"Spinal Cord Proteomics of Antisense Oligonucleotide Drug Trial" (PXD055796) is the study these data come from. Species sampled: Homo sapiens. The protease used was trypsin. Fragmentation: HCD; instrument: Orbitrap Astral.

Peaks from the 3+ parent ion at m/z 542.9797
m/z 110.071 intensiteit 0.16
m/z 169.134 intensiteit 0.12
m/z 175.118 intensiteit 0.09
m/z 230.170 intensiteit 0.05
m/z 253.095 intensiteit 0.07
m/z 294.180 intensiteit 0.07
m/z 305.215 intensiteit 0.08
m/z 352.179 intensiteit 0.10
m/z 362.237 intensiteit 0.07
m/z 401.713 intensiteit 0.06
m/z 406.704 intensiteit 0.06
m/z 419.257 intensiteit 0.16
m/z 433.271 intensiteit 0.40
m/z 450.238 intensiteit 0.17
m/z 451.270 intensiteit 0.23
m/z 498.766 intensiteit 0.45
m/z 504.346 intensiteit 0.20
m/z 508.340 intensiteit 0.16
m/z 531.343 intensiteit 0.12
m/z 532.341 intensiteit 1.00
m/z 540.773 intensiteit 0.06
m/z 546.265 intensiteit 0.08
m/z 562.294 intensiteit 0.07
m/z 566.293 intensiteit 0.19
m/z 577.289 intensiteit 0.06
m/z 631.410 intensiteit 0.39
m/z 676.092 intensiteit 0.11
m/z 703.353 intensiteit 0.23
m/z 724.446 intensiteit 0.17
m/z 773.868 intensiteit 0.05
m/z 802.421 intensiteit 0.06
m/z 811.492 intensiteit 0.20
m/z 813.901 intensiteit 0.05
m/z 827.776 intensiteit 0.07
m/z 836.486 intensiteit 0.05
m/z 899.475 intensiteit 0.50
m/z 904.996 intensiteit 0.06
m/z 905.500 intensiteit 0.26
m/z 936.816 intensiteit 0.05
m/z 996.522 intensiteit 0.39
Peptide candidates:
1. [TMTpro]-GAVVPPVHDIYR	99%
PTMs: a TMTpro tag on the N-terminus; Theoretical neutral mass: 1625.9214 Da; Error: -2.5 ppm; Intensity explained: 73%; Backbone bonds with an ion: 10 of 11; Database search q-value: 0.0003; From protein: Cleavage stimulation factor subunit 3 (CSTF3, Q12996); Location: 698-709; Species: Homo sapiens; Observed mass: 1625.917 Da; Order not shown by the fragments: I10-Y11
Assigned peaks: 175.118 [y1], 451.270 [y3], 566.293 [y4], 703.353 [y5], 352.179 [y5^2+], 802.421 [y6], 401.713 [y6^2+], 899.475 [y7], 450.238 [y7^2+], 996.522 [y8], 498.766 [y8^2+], 362.237 [b1], 433.271 [b2], 532.341 [b3], 631.410 [b4], 504.346 [a3], 253.095 [internal HD], 294.180 [internal VPP], 546.265 [internal PPVHD], 562.294 [internal PVHDI], 110.071 [Imm-H], 305.215 [tag ion]